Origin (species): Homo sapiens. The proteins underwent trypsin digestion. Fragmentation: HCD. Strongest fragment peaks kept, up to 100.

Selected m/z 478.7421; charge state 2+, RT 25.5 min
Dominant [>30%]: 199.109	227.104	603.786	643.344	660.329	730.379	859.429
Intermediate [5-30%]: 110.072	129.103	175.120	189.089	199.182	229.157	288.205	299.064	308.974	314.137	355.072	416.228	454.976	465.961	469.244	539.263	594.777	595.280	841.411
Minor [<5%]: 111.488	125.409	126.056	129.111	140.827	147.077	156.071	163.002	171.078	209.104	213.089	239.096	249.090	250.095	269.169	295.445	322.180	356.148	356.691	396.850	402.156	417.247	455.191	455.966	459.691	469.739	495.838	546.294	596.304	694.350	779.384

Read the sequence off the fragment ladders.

Neutral precursor mass: 955.470 Da, from m/z 478.7421 at charge 2+.

y fragments, read from the C-terminus, starting with one water and one proton (19.018):
y1 175.120: +156.102 = R
y2 288.205: +113.085 = L/I
y3 417.247: +129.042 = E
y4 546.294: +129.047 = E
y5 643.344: +97.050 = P
y6 730.379: +87.035 = S
y7 859.429: +129.050 = E
How far from the last y ion to MH+? 97.05 = P

The b series goes from the N-terminus, and its starting value is a proton (1.007):
b2 227.104: +226.097 = possibly E + P
b3 314.137: +87.033 = S

The assignment is PESPEEIR, and calculation gives its mass as 955.461 Da. Caveat: nothing in these steps tells L from I.

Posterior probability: 99%
Peak labels:
m/z 175.120: y1
m/z 288.205: y2
m/z 417.247: y3
m/z 546.294: y4
m/z 643.344: y5
m/z 322.180: y5 2+
m/z 730.379: y6
m/z 859.429: y7
m/z 227.104: b2
m/z 314.137: b3
m/z 356.691: y6-H2O 2+
m/z 841.411: y7-H2O
m/z 199.109: a2
m/z 469.739: parent-H2O 2+
m/z 356.148: internal-PEE